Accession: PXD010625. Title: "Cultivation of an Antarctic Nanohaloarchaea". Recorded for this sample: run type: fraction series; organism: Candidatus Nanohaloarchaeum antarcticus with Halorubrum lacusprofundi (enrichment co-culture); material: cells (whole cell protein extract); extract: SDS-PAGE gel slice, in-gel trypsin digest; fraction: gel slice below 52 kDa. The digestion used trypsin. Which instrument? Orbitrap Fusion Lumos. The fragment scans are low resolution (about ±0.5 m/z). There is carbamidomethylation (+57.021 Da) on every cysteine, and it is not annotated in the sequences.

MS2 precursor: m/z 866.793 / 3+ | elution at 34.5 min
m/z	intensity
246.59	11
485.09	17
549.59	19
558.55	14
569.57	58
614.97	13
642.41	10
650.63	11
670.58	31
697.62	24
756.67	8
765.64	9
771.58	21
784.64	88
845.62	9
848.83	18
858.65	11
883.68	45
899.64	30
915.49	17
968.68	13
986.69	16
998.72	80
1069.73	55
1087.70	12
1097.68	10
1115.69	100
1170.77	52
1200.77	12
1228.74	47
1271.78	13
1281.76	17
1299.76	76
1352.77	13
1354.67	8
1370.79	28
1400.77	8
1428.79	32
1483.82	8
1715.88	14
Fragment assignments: nothing assigned
Sequence: not identified